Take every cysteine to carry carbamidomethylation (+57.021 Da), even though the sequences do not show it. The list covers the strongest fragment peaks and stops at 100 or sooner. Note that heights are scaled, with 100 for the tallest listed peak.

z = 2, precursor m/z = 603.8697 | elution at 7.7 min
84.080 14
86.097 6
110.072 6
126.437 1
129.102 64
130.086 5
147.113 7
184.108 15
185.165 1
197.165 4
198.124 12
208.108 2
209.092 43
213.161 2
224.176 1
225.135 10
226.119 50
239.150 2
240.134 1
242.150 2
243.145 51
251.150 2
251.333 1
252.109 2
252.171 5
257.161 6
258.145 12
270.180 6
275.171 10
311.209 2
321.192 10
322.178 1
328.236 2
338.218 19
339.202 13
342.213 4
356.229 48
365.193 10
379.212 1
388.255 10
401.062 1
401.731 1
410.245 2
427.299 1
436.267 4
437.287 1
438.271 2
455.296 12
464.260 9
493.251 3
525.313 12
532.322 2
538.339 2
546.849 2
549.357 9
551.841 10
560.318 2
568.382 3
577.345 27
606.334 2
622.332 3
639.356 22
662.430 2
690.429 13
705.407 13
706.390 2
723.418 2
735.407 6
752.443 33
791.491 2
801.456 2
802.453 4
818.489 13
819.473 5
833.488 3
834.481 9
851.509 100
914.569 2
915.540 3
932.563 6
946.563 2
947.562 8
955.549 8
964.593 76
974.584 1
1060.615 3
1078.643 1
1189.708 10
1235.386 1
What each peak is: {"84.080": "K-NH3 immonium", "86.097": "L/I immonium", "110.072": "H immonium", "129.102": "y1-H2O+", "130.086": "y1-NH3+", "147.113": "y1+", "185.165": "int. IV-CO", "213.161": "int. IV", "225.135": "b2-H2O+", "226.119": "b2-NH3+", "242.150": "int. LQ", "243.145": "b2+", "251.150": "int. HL", "252.109": "int. NH", "257.161": "y2-H2O+", "258.145": "y2-NH3+", "275.171": "y2+", "328.236": "a3+", "338.218": "b3-H2O+", "339.202": "b3-NH3+", "356.229": "b3+", "365.193": "int. INH", "388.255": "y3+", "401.731": "b7-NH3++", "410.245": "b7++", "427.299": "a4+", "437.287": "b4-H2O+", "438.271": "b4-NH3+", "455.296": "b4+", "464.260": "int. VINH", "493.251": "int. NHLQ", "525.313": "y4+", "538.339": "y9-NH3++", "546.849": "y9++", "568.382": "b5+", "622.332": "y5-NH3+", "639.356": "y5+", "735.407": "y6-NH3+", "752.443": "y6+", "802.453": "b7-NH3+", "834.481": "y7-NH3+", "851.509": "y7+", "915.540": "b8-NH3+", "932.563": "b8+", "947.562": "y8-NH3+", "964.593": "y8+", "1060.615": "b9+"}
Interpretation: NKIVINHLQK (confidence 99%)
Mods: none; Monoisotopic mass: 1205.7244 Da; Precursor error: +0.3 ppm; Share of listed intensity explained: 73%; Bond coverage: 9 of 9; Neutral mass: 1205.725 Da; Order not shown by the fragments: none

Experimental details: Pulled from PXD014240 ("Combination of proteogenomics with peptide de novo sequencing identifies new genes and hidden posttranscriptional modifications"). The specimen is from Sordaria macrospora. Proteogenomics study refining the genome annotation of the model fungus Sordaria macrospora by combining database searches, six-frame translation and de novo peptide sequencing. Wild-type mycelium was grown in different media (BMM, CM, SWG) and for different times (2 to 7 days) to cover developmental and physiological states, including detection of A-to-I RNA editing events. Experimental condition: strain: R19027 (wild type); genotype: wild type; genome: PRJNA391581; material: mycelium; time: 7 days; medium: BMM liquid medium; method: trypsin digestion, pH 8. The digesting enzyme was trypsin.